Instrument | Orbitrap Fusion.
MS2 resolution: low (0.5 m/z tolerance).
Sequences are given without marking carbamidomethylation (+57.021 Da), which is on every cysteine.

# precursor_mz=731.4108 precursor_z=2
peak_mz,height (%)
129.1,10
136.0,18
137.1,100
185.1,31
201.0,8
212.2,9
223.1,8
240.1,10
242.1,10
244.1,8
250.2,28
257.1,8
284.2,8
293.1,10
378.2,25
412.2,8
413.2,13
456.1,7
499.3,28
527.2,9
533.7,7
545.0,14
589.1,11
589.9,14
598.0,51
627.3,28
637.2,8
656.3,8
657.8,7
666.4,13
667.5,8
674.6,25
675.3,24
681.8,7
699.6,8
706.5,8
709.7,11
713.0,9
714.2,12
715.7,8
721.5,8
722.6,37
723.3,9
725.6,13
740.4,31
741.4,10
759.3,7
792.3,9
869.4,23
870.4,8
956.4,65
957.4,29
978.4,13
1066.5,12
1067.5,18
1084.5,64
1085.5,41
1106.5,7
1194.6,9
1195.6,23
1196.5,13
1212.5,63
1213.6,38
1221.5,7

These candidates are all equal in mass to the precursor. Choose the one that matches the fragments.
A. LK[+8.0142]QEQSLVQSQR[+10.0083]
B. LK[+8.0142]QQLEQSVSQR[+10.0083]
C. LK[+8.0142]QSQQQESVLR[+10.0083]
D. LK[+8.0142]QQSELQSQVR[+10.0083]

It's D: LK[+8.0142]QQSELQSQVR[+10.0083]. Matched b and y fragment ions: 9 for A, 9 for B, 12 for C and 15 for D.

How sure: almost certain
Ion assignments: 185.1: y1; 250.2: b2; 284.2: y2; 378.2: b3; 412.2: y3; 499.3: y4; 533.7: y9-H2O^2; 589.9: b10^2; 627.3: y5; 675.3: y11^2; 722.6: prec-H2O^2; 740.4: y6; 741.4: y6 iso1; 869.4: y7; 870.4: y7 iso1; 956.4: y8; 957.4: y8 iso1; 1066.5: y9-H2O; 1067.5: y9-NH3; 1084.5: y9; 1085.5: y9 iso1; 1194.6: y10-H2O; 1195.6: y10-NH3; 1196.5: y10-NH3 iso1; 1212.5: y10; 1213.6: y10 iso1